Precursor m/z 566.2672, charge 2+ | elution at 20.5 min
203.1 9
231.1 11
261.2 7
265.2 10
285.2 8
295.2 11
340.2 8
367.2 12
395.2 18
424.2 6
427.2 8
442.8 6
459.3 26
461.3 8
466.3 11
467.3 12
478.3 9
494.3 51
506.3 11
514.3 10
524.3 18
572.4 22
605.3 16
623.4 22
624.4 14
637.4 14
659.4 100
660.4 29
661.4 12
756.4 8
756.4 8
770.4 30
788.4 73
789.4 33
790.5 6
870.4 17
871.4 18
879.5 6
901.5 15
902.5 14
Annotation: 659.4 is y(6), 788.4 is y(7), 789.4 is y(7) 13C, 770.4 is y(7)-H2O, 660.4 is y(6) 13C, 459.3 is y(4), 572.4 is y(5), 901.5 is y(8), 231.1 is b(2), 265.2 is y(2), 203.1 is a(2)
Peptide: DDLESLGHVF (prob. 0.99)
Modifications: none | Molecular formula: C50H74N12O18 | Monoisotopic mass: 1130.5244 Da | Matched intensity: 49% | Cleavages seen: 6 of 9 | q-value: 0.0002 | Species: Saccharomyces cerevisiae | Termini: one end was not made by the enzyme | Residues whose order the peaks leave open: G7-H8, V9-F10

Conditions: Organism(s): Saccharomyces cerevisiae. Experimental condition: strain: BY4741; material: isolated vacuoles; genotype: wild type; time: stationary phase. Cleavage enzyme: trypsin. Fragment m/z values are accurate only to about 0.5.